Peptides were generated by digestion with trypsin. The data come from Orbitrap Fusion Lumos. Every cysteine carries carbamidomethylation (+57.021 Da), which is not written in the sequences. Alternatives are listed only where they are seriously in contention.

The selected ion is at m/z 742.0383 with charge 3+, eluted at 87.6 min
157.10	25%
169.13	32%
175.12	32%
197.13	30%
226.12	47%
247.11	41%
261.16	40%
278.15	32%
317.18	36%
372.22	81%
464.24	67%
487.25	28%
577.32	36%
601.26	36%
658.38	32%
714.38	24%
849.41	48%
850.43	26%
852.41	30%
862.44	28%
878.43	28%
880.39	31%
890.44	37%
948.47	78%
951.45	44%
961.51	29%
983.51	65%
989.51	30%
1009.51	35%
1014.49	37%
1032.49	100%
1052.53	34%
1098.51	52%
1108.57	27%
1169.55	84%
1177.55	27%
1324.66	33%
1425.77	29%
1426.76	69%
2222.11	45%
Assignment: AIGATPIM[Oxidation]GGEYVVDCSLINK (confidence 0.90)
Modifications: oxidation on M8
Monoisotopic mass: 2223.0915 Da
Precursor error: +0.7 ppm
Intensity explained: 14%
Cleavages seen: 5 of 20
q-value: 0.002
Source protein: Peptidase A1 domain-containing protein (g.33606, A0A1B6GQU6)
Protein positions: 291-311
Precursor neutral mass: 2223.093 Da
Assigned peaks:
ion	m/z
y2	261.16
y7	849.41
y8	948.47
b11	1014.49
b12	1177.55